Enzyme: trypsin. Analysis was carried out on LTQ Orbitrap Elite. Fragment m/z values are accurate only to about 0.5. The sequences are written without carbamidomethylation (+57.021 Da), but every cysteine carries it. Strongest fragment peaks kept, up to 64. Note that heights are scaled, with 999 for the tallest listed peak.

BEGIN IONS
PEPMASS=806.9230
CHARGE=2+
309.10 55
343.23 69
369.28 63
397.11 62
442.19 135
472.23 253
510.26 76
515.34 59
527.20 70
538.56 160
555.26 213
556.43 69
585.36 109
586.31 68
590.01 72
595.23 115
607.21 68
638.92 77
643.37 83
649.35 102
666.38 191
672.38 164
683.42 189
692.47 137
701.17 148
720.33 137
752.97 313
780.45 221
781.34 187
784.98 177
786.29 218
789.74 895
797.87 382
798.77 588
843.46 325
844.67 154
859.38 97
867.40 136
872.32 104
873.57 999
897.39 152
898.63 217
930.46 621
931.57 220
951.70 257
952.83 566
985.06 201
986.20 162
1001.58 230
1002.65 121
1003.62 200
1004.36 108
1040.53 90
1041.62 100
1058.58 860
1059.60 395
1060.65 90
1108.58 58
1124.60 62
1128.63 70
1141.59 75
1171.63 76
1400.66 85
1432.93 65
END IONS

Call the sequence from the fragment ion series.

The precursor has m/z 806.9230 and charge 2+, which gives a neutral mass of 1611.831 Da.

Starting from water plus a proton (19.018), the y series reads from the C-terminus:
y? 309.10: +290.08 = a gap of unknown composition
y? 472.23: +163.13 = Y
y? 585.36: +113.13 = L/I
y? 672.38: +87.02 = S
y? 786.29: +113.91 = N
y? 843.46: +57.17 = G
y? 930.46: +87.00 = S
y? 1001.58: +71.12 = A
y? 1058.58: +57.00 = G
y? 1171.63: +113.05 = L/I
y? 1400.66: +229.03 = a mass that would fit D + N, or K/Q + T
Remainder from the last y ion to MH+: 212.18 = a mass that would fit D + P, or L/I + V

Reading from the N-terminal end, the b series starts at a proton (1.007):
b? 442.19: +441.18 = a gap of unknown composition
b? 555.26: +113.07 = L/I
b? 683.42: +128.16 = a mass that would fit K/Q, or A + G
b? 1141.59: +458.17 = a gap of unknown composition
The last b ion falls 453.24 short of MH+ minus water, which corresponds to a gap of unknown composition

Result: [gap 212.18][gap 229.03]LGASGNSLY[gap 290.08], incomplete where a mass is shown. L = Leu or Ile.

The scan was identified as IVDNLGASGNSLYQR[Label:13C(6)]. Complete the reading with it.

212.18: IV, 212.152 by calculation
229.03: DN, 229.070 by calculation
290.08: QR[Label:13C(6)], 290.180 by calculation
Peptide mass: 1611.831 Da (calculated).

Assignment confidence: confident, 99%
Assigned peaks: y2 309.10, b4 442.19, y3 472.23, a5 527.20, b5 555.26, b5 isotope 556.43, y4 585.36, b6-NH3 595.23, y12 2+ 643.37, b7-NH3 666.38, y5 672.38, b7 683.42, y6 786.29, p-H2O 2+ 797.87, p-NH3 2+ 798.77, y7 843.46, y8 930.46, y8 isotope 931.57, y9 1001.58, y9 isotope 1002.65, y10-H2O 1040.53, y10 1058.58, y10 isotope 1059.60, b12-NH3 1124.60, b12 1141.59, y11 1171.63, y13 1400.66